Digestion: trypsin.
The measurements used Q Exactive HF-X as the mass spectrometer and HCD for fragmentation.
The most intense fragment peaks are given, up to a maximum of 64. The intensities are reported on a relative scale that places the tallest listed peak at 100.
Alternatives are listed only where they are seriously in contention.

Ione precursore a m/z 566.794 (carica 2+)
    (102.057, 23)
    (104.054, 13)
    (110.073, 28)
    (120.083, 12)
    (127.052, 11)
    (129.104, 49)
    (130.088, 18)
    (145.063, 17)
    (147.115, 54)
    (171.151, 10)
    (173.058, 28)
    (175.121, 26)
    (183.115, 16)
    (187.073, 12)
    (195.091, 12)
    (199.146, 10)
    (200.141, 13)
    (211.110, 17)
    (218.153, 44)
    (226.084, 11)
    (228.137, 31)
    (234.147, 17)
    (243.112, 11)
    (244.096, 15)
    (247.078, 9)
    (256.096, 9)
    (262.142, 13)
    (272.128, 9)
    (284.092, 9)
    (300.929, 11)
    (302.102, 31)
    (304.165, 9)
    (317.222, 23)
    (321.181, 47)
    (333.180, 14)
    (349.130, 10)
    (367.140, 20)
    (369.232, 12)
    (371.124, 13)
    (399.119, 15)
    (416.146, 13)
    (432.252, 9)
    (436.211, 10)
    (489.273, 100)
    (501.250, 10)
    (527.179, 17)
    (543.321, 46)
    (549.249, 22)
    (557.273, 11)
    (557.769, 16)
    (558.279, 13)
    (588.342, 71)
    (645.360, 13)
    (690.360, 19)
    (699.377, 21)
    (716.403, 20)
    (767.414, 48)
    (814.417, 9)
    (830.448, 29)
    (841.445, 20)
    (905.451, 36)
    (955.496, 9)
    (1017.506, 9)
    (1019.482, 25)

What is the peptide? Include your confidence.
INSQM[Oxidation]PLADK
P(correct): 99%

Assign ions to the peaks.
  104.054 immonium M
  129.104 y1-18
  130.088 y1-17
  147.115 y1
  200.141 a2
  211.110 b2-17
  228.137 b2
  262.142 y2
  333.180 y3
  501.250 y9-18^2+
  543.321 y5
  558.279 precursor-17^2+
  690.360 y6
  905.451 y8
  955.496 y9-64

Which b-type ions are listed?
b2.